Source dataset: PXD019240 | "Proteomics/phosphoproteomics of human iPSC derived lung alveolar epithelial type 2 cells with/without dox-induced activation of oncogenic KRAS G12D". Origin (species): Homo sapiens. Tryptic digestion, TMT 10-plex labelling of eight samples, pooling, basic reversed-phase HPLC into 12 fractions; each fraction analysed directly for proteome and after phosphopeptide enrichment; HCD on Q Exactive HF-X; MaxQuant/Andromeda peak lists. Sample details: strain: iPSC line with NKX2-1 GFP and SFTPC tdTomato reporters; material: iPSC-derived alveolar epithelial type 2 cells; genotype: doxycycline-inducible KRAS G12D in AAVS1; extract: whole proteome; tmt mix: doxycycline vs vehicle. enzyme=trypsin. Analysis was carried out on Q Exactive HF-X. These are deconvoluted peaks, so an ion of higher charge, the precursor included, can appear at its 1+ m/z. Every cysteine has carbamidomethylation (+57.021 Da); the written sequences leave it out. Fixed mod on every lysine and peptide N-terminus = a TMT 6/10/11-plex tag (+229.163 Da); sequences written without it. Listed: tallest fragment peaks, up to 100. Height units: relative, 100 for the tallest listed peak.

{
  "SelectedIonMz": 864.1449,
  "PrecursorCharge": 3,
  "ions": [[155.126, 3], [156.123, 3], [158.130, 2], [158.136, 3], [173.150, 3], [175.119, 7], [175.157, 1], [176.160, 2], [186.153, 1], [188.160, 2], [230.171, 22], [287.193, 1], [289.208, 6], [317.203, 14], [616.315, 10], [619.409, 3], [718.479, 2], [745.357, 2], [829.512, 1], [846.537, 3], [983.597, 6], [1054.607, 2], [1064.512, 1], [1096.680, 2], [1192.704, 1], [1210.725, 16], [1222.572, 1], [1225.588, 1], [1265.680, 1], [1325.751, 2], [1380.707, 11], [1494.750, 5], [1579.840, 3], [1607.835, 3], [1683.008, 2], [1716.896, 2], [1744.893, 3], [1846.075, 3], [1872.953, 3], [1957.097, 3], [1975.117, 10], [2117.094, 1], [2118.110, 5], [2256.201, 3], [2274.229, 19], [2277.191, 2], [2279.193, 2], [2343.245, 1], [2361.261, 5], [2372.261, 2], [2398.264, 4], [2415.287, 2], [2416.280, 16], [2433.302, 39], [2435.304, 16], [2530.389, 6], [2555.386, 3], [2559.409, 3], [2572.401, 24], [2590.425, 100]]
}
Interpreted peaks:
  175.119 y(1)
  619.409 y(3)
  718.479 y(4)
  846.537 y(5)
  983.597 y(6)
  1096.680 y(7)
  1210.725 y(8)
  1325.751 y(9)
  1683.008 y(10)
  1846.075 y(11)
  1975.117 y(12)
  2274.229 y(15)
  317.203 b(1)
  616.315 b(4)
  745.357 b(5)
  1265.680 b(7)
  1380.707 b(8)
  1494.750 b(9)
  1607.835 b(10)
  1744.893 b(11)
  1872.953 b(12)
  829.512 y(5)-17
  1192.704 y(8)-18
  1957.097 y(12)-18
  2256.201 y(15)-18
  289.208 a(1)
  1579.840 a(10)
  1716.896 a(11)
  2590.425 p
  230.171 tag ion
Proposed peptide: SPSDEYKDNLHQVSKR 99%
Chemical formula: C104[13C]12H187N28[15N]3O35; Precursor error: +0.4 ppm; Precursor neutral mass: 2589.413 Da